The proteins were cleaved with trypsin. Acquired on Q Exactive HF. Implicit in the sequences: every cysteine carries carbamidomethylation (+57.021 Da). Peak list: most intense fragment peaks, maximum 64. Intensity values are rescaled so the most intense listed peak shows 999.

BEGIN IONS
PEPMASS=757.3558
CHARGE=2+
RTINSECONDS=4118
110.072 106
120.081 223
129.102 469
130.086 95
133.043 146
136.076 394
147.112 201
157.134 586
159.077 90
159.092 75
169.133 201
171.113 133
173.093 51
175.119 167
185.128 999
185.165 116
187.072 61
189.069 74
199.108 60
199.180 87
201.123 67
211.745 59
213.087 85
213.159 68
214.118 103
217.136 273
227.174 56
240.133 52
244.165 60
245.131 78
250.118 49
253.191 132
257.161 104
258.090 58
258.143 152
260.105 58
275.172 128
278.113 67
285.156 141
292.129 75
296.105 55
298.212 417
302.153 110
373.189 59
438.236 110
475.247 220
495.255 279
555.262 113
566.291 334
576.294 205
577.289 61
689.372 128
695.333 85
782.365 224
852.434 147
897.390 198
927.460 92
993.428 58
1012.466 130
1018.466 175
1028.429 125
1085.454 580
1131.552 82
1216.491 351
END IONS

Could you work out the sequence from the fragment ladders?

The precursor ion at m/z 757.3558 carries charge 2+, so its neutral mass is 1512.697 Da.

y series, read from the C-terminus, beginning at water plus a proton (19.018):
y1 147.112: +128.094 = K
y2 275.172: +128.060 = Q
y3 438.236: +163.064 = Y
y4 495.255: +57.019 = G
y5 566.291: +71.036 = A
y6 695.333: +129.042 = E
y7 782.365: +87.032 = S
y8 897.390: +115.025 = D
y9 1028.429: +131.039 = M
y10 1085.454: +57.025 = G
y11 1216.491: +131.037 = M
MH+ - last y ion: 297.21 = an unassigned stretch

b ions read from the N-terminal end; the starting point is a proton (1.007):
b2 185.128: +184.121 = a gap (could be A + L/I, in either order)
b3 298.212: +113.084 = L/I

What the steps support is {184.121}LMGMDSEAGYQK; they leave the rest open. L stands for leucine or isoleucine, which have the same mass.

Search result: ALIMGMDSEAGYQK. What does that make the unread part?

Gap 184.121 -> AL (184.121)
Calculated mass 1512.695 Da; observed 1512.697 Da.

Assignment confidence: 99%
Labelled peaks: y(1)-H2O+ 129.102 | y(1)-NH3+ 130.086 | immonium Y 136.076 | y(1)+ 147.112 | a(2)+ 157.134 | b(2)+ 185.128 | MG internal 189.069 | LI-CO internal 199.180 | IM-CO internal 217.136 | LI internal 227.174 | IM internal 245.131 | y(2)-H2O+ 257.161 | y(2)-NH3+ 258.143 | y(2)+ 275.172 | YQ internal 292.129 | b(3)+ 298.212 | IMG internal 302.153 | y(3)+ 438.236 | y(4)+ 495.255 | y(5)+ 566.291 | y(6)+ 695.333 | y(7)+ 782.365 | y(8)+ 897.390 | y(9)+ 1028.429 | y(10)+ 1085.454 | y(11)+ 1216.491